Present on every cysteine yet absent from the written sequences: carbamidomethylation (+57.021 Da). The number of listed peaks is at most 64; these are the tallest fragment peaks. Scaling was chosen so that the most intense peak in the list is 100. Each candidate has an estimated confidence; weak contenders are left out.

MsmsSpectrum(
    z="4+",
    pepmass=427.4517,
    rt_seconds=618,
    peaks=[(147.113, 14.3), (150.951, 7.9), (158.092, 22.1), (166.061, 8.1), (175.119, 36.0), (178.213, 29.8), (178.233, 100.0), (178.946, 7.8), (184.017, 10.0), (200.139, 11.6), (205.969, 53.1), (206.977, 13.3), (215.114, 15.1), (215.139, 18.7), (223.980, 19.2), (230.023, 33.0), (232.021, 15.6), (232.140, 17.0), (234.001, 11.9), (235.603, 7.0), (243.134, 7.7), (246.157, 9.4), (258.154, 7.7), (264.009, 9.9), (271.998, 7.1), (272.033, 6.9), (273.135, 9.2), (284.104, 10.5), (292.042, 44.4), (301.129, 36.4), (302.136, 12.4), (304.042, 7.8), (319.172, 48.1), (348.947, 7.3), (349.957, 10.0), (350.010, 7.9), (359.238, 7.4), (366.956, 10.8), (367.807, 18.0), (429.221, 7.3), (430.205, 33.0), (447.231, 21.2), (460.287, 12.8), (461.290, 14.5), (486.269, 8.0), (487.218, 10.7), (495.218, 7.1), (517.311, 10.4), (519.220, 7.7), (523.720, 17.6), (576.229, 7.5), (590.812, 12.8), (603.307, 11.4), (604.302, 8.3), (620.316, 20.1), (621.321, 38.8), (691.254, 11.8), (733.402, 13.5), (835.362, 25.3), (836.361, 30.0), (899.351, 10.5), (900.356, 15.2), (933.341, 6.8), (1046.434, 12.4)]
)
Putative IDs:
- IENHHQDDGLTQSGR	90%
Modified residues: none
Formula: C68H107N25O27
Order not fixed by the main ion series: I1-E2, N3-G9, L10-T11
Labelled peaks:
  319.172 y3
  175.119 y1
  430.205 y4-NH3
  158.092 y1-NH3
  447.231 y4
  215.139 a2
  523.720 b9++
  232.140 y2
  215.114 y2-NH3
  1046.434 b9
  243.134 b2
  429.221 y4-H2O

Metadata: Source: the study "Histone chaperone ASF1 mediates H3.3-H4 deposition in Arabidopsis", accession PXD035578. Sample from Arabidopsis thaliana. The enzyme used for digestion was trypsin. Tandem mass spectra were obtained by HCD.